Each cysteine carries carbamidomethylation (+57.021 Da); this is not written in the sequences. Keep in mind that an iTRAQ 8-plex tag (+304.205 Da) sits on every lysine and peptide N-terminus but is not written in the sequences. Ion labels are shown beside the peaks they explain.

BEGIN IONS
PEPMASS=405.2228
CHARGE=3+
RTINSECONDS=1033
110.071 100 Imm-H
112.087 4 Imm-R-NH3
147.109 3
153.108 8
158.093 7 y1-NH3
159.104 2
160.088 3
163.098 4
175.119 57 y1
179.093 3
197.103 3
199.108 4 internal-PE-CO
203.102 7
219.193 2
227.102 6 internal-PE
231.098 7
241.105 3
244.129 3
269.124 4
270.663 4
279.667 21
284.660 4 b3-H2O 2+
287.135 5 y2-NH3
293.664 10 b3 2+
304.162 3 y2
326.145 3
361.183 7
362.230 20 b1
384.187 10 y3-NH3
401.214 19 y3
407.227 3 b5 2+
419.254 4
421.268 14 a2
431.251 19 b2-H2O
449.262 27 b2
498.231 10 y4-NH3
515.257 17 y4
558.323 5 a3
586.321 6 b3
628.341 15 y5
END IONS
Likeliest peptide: GSHLNPER (0.99)
Mass error: -4.3 ppm | Explained intensity: 80% | Bonds covered: 7 of 7 | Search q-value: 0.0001 | Observed mass: 1212.647 Da | Order taken from the database: none

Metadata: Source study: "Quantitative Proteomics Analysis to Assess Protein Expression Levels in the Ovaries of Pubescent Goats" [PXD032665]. Origin (species): Capra hircus. The sample: strain: Anhui white goat; material: ovary; itraq mix: prepubertal and pubertal ovaries. The peptides result from digestion with trypsin. Mass spectrometer: Q Exactive HF.